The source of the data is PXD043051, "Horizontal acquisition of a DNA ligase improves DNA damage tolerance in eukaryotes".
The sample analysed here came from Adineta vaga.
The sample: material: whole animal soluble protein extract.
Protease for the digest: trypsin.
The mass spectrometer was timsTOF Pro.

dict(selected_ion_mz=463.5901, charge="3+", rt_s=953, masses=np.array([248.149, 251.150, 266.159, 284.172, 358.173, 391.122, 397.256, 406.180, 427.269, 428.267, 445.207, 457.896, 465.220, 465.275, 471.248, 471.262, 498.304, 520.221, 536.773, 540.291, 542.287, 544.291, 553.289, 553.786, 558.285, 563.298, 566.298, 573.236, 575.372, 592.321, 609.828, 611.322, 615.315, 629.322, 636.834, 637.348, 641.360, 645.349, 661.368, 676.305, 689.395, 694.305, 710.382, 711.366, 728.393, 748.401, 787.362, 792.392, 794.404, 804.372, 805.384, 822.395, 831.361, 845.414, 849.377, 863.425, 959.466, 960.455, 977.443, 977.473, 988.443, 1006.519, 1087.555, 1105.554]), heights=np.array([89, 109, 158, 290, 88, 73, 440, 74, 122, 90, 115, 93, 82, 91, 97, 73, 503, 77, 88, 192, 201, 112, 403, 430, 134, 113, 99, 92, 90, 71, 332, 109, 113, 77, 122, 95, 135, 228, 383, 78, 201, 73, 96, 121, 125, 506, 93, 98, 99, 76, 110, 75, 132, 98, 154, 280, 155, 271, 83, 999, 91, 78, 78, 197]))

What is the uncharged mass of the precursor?
Subtract 1.00728 from the m/z and multiply the result by 3: 1387.748 Da.

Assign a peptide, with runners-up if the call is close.
1. VALKNDSYTLHK [0.99]

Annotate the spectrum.
284.172 (y2); 397.256 (y3); 498.304 (y4); 661.368 (y5); 748.401 (y6); 863.425 (y7); 977.473 (y8); 1105.554 (y9); 609.828 (y10^2+); 645.349 (y11^2+); 641.360 (b6); 728.393 (b7); 266.159 (y2-H2O); 845.414 (y7-H2O); 959.466 (y8-H2O); 1087.555 (y9-H2O); 636.834 (y11-NH3^2+); 710.382 (b7-H2O); 711.366 (b7-NH3); 544.291 (b10-H2O^2+); 251.150 (LH internal); 358.173 (KND internal); 427.269 (ALKN internal); 445.207 (KNDS internal)

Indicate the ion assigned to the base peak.
It is y8 at m/z 977.473: the last 8 residues (NDSYTLHK), charge 1+.